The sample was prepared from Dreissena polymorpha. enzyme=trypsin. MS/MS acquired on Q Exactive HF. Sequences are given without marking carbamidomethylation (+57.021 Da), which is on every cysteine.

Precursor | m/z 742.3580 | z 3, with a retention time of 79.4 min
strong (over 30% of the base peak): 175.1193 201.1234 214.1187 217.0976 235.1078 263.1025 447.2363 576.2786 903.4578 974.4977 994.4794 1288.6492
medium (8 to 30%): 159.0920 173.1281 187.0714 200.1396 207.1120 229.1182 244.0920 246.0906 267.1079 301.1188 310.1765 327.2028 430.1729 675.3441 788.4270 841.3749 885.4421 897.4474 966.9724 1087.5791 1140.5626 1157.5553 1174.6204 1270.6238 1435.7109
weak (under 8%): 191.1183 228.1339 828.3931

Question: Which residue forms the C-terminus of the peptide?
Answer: Lysine (K)

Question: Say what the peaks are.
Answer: 173.13: SL-CO internal | 187.07: GE internal | 201.12: SL internal | 214.12: VGG internal | 229.12: DL internal | 235.11: a2 | 244.09: GGE internal | 263.10: b2 | 267.11: EH internal | 310.18: y2 | 430.17: EHY internal | 447.24: y3 | 576.28: y4 | 675.34: y5 | 788.43: y6 | 885.44: y7-H2O | 903.46: y7 | 974.50: y8 | 1087.58: y9 | 1174.62: y10 | 1270.62: y11-H2O | 1288.65: y11 | 1435.71: y12

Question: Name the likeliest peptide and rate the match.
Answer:
- FDVGGGEQFNSLADLVEHYK [very strong]

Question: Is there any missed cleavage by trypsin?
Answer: No.